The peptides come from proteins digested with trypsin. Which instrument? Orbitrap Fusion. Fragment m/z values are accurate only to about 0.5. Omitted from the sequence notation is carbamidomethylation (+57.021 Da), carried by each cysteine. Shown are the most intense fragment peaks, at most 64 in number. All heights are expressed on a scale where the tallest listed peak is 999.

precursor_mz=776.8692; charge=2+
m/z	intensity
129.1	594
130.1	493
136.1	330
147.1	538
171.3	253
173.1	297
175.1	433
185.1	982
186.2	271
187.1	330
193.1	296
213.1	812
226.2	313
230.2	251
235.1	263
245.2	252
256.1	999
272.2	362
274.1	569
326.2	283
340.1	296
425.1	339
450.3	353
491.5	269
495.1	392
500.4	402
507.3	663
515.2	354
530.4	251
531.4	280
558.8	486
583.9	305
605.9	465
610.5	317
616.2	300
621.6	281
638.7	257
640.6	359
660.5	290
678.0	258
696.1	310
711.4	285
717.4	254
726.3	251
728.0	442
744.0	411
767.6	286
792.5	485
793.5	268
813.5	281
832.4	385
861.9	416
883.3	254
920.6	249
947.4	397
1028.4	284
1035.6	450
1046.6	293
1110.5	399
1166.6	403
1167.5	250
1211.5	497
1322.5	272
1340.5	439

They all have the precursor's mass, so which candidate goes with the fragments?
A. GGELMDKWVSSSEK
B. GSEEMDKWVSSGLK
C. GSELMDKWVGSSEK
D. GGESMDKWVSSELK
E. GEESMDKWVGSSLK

Final answer: C, GSELMDKWVGSSEK.

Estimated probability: 0.99
Fragment annotation: y1-H2O 129.1; y1 147.1; b3-H2O 256.1; b3 274.1; y4 450.3; y5 507.3; y10²⁺ 583.9; y11²⁺ 640.6; y7 792.5; y7 isotope 793.5; y8 920.6; b8 947.4; b9-H2O 1028.4; y9 1035.6; b9 1046.6; y10 1166.6; y10 isotope 1167.5